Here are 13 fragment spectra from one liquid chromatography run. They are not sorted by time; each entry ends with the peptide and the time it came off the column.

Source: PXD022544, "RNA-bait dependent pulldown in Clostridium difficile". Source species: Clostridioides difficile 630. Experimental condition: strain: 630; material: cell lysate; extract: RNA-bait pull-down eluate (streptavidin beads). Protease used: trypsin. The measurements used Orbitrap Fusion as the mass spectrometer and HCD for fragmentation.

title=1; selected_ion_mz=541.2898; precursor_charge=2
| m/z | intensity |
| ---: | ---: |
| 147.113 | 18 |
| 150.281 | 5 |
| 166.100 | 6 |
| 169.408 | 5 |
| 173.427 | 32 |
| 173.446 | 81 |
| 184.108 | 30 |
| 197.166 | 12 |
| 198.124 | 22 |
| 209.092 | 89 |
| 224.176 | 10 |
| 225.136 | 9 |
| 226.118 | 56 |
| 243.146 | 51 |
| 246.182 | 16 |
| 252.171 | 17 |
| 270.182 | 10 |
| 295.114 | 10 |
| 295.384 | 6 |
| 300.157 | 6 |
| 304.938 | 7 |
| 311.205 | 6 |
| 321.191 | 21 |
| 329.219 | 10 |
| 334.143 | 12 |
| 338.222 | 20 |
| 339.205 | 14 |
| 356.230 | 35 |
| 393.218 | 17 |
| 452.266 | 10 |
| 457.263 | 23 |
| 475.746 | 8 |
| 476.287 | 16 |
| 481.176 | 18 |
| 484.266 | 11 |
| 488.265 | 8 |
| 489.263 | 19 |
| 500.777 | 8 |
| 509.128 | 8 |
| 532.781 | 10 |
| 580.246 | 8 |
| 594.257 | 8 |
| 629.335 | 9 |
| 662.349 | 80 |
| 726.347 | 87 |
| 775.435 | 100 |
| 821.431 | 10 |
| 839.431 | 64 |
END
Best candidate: NKLGEFM(ox)VK
Match confidence: 0.99
What each peak is: {"y7-CH4SO": 775.435, "y6": 726.347, "y6-CH4SO": 662.349, "y7": 839.431, "b2-NH3": 226.118, "b2": 243.146, "b3": 356.230, "b4-H2O^2": 198.124, "b3-H2O": 338.222, "y1": 147.113, "internal GEFM(ox)": 481.176, "y3": 393.218, "y4-CH4SO": 476.287, "y2": 246.182, "b3-NH3": 339.205, "internal GEF": 334.143, "y8^2": 484.266, "parent-NH3^2": 532.781, "y8-CH4SO^2": 452.266, "y7-H2O": 821.431, "y3-CH4SO": 329.219, "b2-H2O": 225.136, "y8-NH3^2": 475.746, "internal LGE": 300.157}
RT: 22.9 min

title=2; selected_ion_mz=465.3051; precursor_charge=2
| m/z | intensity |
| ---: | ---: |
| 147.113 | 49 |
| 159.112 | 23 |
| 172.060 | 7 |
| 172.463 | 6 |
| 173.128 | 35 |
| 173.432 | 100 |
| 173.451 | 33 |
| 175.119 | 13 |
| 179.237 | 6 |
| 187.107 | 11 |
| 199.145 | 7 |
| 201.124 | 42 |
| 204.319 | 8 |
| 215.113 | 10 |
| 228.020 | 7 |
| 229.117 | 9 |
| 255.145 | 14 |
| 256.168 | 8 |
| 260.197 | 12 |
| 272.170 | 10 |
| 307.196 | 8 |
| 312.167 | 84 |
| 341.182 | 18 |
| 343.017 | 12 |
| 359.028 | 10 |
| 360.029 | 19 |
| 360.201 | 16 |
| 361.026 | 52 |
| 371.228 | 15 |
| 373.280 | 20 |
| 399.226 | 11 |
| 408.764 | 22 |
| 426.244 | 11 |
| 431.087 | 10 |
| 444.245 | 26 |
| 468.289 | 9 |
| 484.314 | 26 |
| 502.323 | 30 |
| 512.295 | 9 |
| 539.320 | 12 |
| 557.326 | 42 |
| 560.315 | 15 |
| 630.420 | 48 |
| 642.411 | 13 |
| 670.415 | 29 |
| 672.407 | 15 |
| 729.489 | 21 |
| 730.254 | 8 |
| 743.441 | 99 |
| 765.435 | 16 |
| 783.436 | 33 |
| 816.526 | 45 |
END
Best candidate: LSVKEIIK
Match confidence: 0.99
What each peak is: {"y1": 147.113, "y5": 630.420, "y7": 816.526, "b5": 557.326, "b2": 201.124, "a2": 173.128, "y4": 502.323, "b6": 670.415, "internal SVKE": 444.245, "y4-H2O": 484.314, "y7^2": 408.764, "y6": 729.489, "y3": 373.280, "internal KEI": 371.228, "y2": 260.197, "b5-H2O": 539.320}
RT: 25.1 min

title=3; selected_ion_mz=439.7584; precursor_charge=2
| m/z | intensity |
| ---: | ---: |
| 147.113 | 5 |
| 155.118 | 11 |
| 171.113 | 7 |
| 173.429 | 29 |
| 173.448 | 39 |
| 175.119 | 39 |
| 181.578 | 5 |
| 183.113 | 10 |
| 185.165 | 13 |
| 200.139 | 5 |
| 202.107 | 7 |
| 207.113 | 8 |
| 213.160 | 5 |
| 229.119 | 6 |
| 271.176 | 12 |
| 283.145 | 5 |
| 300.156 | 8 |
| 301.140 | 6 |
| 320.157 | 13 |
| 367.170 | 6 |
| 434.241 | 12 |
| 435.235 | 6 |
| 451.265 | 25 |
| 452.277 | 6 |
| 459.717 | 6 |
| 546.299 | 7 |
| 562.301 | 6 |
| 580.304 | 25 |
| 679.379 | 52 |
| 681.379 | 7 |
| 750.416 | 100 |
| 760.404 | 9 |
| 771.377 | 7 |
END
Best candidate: KAVEYLR
Match confidence: 0.99
What each peak is: {"y6": 750.416, "y5": 679.379, "y1": 175.119, "y4": 580.304, "y3": 451.265, "y3-NH3": 434.241, "y2-NH3": 271.176, "b2-NH3": 183.113, "internal AVE": 300.156, "internal AV": 171.113, "y4-H2O": 562.301, "internal VE": 229.119, "b2": 200.139}
RT: 19.4 min

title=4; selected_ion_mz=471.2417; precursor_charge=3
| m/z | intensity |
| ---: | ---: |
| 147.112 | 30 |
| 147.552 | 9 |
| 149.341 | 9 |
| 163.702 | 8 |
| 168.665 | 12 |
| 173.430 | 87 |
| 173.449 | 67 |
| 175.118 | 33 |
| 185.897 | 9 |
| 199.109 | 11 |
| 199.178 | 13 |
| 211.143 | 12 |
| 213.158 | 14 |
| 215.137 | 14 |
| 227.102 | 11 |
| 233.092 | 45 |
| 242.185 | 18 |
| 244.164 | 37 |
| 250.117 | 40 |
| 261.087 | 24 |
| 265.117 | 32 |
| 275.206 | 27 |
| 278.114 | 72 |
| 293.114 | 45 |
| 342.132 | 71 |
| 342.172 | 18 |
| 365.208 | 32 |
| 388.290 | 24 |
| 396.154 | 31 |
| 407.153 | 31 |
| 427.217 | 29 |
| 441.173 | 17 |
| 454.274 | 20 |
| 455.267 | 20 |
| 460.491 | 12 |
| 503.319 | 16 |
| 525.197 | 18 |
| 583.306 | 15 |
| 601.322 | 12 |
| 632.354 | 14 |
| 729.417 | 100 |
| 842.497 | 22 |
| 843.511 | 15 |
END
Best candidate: YNYELPEDIKK
Match confidence: 0.99
What each peak is: {"y6": 729.417, "b2": 278.114, "a2": 250.117, "y6^2": 365.208, "internal NYE": 407.153, "y1": 147.112, "y2": 275.206, "b2-NH3": 261.087, "y3": 388.290, "y7": 842.497, "b3": 441.173, "y4": 503.319, "internal PEDIK": 583.306, "y5": 632.354}
RT: 24.9 min

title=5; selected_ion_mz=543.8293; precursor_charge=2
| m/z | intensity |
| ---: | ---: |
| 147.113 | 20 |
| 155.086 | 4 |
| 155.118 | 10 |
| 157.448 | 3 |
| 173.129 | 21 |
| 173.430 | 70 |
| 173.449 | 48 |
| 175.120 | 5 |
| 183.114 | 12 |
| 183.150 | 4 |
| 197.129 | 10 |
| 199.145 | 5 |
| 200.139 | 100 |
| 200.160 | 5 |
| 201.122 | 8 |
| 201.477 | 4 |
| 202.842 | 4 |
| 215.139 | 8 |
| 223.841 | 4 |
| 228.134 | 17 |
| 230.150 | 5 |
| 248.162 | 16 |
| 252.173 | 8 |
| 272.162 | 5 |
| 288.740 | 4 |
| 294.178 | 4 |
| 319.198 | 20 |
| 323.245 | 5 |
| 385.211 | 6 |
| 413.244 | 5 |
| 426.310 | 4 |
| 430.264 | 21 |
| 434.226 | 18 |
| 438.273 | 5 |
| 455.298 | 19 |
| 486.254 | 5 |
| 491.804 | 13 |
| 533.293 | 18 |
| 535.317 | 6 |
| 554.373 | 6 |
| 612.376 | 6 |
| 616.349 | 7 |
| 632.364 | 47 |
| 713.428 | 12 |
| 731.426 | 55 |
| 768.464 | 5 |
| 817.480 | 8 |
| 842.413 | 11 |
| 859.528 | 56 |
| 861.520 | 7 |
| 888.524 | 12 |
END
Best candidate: NIKVVVDATK
Match confidence: 0.99
What each peak is: {"a2": 200.139, "y8": 859.528, "y7": 731.426, "y6": 632.364, "y8^2": 430.264, "y3": 319.198, "y1": 147.113, "b4": 455.298, "y5": 533.293, "y4": 434.226, "b2": 228.134, "y2": 248.162, "y7-H2O": 713.428, "internal VVDA": 385.211, "parent-NH3^2": 535.317, "b5": 554.373, "internal VVVD": 413.244, "y2-H2O": 230.150, "internal VV": 199.145, "b7": 768.464, "b4-NH3": 438.273, "internal KVVV": 426.310}
RT: 21.8 min

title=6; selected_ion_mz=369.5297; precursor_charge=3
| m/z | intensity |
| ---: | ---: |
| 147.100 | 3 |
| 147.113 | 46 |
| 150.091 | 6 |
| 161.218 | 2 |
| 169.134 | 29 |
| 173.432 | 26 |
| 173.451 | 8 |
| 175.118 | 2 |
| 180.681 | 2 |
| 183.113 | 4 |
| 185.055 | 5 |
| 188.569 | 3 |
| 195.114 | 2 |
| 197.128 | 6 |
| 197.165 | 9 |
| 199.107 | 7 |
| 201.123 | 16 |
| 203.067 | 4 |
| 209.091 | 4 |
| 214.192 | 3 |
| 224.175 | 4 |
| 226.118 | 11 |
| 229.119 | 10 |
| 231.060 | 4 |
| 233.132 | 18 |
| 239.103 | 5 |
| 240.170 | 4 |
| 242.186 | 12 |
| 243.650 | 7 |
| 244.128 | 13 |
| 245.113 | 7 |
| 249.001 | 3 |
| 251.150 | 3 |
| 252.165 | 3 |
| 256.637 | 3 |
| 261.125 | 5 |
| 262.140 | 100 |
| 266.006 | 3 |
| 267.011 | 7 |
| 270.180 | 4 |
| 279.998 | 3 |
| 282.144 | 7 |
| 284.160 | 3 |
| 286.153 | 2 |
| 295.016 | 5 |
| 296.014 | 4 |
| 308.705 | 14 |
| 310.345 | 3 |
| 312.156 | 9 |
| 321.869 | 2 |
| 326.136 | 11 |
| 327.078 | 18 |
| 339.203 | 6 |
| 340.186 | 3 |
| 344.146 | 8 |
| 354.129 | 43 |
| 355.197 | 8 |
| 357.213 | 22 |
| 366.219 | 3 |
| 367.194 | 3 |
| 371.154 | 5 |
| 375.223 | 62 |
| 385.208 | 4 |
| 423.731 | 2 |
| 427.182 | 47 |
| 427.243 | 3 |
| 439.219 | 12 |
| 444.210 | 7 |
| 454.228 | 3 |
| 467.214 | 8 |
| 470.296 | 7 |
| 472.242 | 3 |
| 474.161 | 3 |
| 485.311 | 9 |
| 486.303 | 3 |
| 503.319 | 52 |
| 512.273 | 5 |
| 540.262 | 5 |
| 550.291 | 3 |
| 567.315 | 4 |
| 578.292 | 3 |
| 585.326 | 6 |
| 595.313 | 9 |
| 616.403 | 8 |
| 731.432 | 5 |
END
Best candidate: M(ox)LDDIKIDK
Match confidence: 0.99
What each peak is: {"y2": 262.140, "y3": 375.223, "y4": 503.319, "b4-CH4SO": 427.182, "y1": 147.113, "y3-H2O": 357.213, "a2": 233.132, "internal LD-CO": 201.123, "y5^2": 308.705, "y2-H2O": 244.128, "internal IK": 242.186, "internal LD": 229.119, "b3-CH4SO": 312.156, "y4-H2O": 485.311, "y5": 616.403, "internal LDD": 344.146, "y2-NH3": 245.113, "y4-NH3^2": 243.650, "internal DIKI": 470.296, "b2-CH4SO": 197.128, "b2": 261.125, "y6": 731.432, "internal DD": 231.060, "internal DD-CO": 203.067, "y4^2": 252.165, "y6^2": 366.219, "internal DDIK": 472.242, "internal IK-CO": 214.192, "y7^2": 423.731}
RT: 22.7 min

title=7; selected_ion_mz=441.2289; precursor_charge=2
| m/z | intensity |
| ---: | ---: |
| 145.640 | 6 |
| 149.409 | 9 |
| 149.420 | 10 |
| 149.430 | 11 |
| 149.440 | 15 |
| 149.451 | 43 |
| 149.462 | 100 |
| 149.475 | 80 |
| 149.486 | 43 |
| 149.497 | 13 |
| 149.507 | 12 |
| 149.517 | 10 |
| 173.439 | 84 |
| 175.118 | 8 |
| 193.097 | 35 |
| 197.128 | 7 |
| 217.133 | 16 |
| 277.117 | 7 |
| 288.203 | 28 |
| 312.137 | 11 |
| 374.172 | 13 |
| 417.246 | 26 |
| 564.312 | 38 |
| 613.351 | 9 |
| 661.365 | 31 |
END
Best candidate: GYPFEIR
Match confidence: 0.99
What each peak is: {"y4": 564.312, "a2": 193.097, "y5": 661.365, "y2": 288.203, "y3": 417.246, "internal PFE": 374.172, "y1": 175.118}
RT: 29.1 min

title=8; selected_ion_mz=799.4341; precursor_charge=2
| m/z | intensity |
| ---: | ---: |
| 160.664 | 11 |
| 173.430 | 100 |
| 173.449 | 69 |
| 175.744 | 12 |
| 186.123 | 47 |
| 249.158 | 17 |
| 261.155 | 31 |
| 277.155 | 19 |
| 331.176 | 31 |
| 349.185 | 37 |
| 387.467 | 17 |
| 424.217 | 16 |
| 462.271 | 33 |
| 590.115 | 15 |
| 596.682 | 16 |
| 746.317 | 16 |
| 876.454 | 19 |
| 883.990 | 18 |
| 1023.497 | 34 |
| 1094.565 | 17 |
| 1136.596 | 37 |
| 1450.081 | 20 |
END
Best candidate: GKYILKDELNYNK
Match confidence: 0.99
What each peak is: {"b2": 186.123, "y9": 1136.596, "b3": 349.185, "y8": 1023.497, "b4": 462.271, "y2": 261.155, "b3-H2O": 331.176, "internal YI": 277.155, "internal YI-CO": 249.158, "y3": 424.217}
RT: 22.8 min

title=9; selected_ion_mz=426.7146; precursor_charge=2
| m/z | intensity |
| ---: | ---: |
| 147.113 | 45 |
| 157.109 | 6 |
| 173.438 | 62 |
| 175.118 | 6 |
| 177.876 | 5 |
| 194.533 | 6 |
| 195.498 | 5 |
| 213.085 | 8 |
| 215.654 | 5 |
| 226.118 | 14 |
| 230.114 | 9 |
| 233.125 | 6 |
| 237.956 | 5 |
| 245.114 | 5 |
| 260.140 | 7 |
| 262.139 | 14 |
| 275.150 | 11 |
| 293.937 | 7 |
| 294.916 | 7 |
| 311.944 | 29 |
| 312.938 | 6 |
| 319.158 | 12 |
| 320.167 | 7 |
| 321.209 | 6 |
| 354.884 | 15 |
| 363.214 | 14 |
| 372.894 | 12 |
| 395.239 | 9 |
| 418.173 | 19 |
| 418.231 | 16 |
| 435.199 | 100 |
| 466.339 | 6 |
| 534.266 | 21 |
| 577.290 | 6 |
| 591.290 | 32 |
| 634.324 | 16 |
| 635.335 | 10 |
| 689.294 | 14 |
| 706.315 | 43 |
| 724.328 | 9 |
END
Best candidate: RYDVGDK
Match confidence: 0.98
What each peak is: {"b3": 435.199, "y1": 147.113, "b6": 706.315, "b5": 591.290, "b4": 534.266, "b3-NH3": 418.173, "y4": 418.231, "b6-NH3": 689.294, "y2": 262.139, "y3": 319.158, "b2": 320.167, "y2-NH3": 245.114}
RT: 15.6 min

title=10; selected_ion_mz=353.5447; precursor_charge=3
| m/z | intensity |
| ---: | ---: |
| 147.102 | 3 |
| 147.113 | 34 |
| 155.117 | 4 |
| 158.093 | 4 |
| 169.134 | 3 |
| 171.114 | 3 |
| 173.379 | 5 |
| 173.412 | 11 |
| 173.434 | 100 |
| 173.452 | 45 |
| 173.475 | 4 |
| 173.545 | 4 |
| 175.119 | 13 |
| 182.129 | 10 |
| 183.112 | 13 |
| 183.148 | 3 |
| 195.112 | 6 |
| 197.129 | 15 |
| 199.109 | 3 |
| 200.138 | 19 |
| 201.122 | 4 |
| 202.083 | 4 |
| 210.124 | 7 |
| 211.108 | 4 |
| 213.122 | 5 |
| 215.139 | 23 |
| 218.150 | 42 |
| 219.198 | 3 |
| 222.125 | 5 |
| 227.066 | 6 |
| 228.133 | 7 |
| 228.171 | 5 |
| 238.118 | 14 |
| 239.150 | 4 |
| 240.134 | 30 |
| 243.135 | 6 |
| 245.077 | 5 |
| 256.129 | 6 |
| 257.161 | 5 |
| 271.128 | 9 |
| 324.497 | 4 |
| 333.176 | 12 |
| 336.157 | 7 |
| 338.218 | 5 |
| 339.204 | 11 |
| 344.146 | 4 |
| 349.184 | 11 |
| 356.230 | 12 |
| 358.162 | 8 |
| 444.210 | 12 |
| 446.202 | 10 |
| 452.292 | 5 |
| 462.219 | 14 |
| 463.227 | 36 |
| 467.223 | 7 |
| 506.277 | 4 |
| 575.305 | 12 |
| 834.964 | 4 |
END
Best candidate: KQVKIEDAK
Match confidence: 0.99
What each peak is: {"y2": 218.150, "y1": 147.113, "b2-NH3": 240.134, "y2-H2O": 200.138, "y4": 462.219, "y5": 575.305, "y4-H2O": 444.210, "y3": 333.176, "b3": 356.230, "b3-NH3": 339.204, "internal IED": 358.162, "b3-H2O": 338.218, "b2": 257.161, "y2-NH3": 201.122, "b2-H2O": 239.150}
RT: 14.4 min

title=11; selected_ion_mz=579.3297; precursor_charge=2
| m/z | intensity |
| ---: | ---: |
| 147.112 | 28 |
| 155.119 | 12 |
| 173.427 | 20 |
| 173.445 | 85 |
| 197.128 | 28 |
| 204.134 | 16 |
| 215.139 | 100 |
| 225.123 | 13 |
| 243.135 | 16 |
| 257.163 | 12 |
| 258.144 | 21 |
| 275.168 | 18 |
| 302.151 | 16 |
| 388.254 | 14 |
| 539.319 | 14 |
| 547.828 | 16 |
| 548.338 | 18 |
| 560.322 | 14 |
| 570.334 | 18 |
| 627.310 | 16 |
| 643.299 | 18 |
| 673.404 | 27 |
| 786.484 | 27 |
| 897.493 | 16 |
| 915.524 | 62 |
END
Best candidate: EIELLREAGK
Match confidence: 0.99
What each peak is: {"a2": 215.139, "y8": 915.524, "y1": 147.112, "y7": 786.484, "y6": 673.404, "y3-NH3": 258.144, "y3": 275.168, "parent-H2O^2": 570.334, "b2": 243.135, "y2": 204.134, "y5": 560.322, "b2-H2O": 225.123, "y3-H2O": 257.163}
RT: 26.0 min

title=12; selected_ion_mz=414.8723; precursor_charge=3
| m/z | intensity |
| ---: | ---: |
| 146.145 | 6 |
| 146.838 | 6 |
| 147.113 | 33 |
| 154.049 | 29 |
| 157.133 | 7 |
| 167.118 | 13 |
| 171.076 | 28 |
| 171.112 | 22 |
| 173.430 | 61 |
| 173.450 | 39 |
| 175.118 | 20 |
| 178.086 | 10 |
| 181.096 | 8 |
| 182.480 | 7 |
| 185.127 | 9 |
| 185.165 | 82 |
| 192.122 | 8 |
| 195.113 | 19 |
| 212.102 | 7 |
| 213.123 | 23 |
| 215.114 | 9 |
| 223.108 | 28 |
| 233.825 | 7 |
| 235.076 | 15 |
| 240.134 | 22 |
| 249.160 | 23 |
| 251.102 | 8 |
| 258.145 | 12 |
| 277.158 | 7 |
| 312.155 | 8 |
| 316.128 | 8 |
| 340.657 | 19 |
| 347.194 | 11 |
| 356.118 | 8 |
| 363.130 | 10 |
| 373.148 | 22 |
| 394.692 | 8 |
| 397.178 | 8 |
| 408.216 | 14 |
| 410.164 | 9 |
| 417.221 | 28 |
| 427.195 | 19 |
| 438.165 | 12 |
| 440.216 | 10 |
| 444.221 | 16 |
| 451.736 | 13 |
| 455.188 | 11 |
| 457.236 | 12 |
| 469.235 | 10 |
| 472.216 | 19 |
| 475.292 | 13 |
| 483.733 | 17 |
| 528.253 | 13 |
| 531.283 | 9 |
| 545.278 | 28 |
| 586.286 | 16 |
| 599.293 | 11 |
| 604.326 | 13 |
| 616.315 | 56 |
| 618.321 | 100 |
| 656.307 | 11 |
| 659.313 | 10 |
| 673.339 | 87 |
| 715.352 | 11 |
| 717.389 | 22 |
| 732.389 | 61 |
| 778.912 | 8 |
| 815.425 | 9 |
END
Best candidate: IYSM(ox)GAEKAEK
Match confidence: 0.99
What each peak is: {"y7": 732.389, "y1": 147.113, "a2": 249.160, "y9^2": 483.733, "y8-CH4SO^2": 408.216, "y5": 604.326, "y9-CH4SO^2": 451.736, "y4": 475.292, "y2-H2O": 258.145, "y3": 347.194, "y7-NH3": 715.352, "y8^2": 440.216, "y8-CH4SO": 815.425, "b2": 277.158}
RT: 15.6 min

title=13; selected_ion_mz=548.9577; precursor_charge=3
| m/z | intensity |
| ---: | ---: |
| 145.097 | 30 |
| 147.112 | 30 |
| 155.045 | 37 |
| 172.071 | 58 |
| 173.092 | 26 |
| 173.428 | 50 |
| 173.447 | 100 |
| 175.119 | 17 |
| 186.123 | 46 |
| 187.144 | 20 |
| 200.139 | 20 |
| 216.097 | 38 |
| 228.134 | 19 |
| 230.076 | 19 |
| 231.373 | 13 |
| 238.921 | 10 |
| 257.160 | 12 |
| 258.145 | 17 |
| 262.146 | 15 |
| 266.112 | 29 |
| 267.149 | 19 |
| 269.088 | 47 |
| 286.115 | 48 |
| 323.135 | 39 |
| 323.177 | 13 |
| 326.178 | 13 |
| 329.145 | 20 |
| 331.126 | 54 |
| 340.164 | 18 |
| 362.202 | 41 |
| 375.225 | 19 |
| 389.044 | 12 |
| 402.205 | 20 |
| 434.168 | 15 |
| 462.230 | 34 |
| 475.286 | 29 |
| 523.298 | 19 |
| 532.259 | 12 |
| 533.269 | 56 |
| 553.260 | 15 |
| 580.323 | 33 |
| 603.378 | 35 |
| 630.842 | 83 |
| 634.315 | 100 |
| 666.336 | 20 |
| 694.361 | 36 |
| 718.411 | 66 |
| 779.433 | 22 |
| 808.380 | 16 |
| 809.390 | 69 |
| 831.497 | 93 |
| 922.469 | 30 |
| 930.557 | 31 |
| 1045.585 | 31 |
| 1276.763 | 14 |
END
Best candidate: GNNVTNDVIDKLSQK
Match confidence: 0.99
What each peak is: {"y7": 831.497, "y11^2": 630.842, "y6": 718.411, "b2": 172.071, "internal TND": 331.126, "b3": 286.115, "b3-NH3": 269.088, "y3": 362.202, "b2-NH3": 155.045, "y5": 603.378, "y10^2": 580.323, "y9": 1045.585, "y8": 930.557, "y1": 147.112, "y4": 475.286, "y3-NH3^2": 173.092, "internal NDV": 329.145, "y9^2": 523.298, "y2-NH3": 258.145, "y2-H2O": 257.160}
RT: 27.3 min